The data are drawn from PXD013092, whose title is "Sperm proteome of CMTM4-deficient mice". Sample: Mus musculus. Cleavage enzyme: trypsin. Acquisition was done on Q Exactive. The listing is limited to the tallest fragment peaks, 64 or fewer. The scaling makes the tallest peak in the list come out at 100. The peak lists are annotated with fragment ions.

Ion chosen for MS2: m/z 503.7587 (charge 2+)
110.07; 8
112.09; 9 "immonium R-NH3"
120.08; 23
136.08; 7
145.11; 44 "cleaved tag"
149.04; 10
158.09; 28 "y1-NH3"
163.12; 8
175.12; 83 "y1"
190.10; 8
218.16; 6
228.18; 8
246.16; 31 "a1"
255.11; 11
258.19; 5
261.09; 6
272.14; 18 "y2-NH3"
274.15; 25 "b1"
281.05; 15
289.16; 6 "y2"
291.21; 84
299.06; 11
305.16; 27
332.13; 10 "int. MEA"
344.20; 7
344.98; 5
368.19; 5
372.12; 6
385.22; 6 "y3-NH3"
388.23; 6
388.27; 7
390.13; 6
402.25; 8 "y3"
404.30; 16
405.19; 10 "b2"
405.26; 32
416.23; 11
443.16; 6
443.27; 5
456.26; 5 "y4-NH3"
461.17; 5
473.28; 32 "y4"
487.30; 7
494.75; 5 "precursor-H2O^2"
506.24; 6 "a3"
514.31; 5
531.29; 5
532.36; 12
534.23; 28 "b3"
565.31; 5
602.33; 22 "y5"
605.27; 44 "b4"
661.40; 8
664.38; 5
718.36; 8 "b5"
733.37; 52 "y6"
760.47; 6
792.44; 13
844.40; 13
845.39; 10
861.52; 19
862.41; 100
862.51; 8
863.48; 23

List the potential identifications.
{"(+144.10)-EMEALNR": "99%"}

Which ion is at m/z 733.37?
m/z 733.37 represents y6, namely the last 6 residues (MEALNR), charge 1+.

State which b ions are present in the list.
b1, b2, b3, b4 and b5.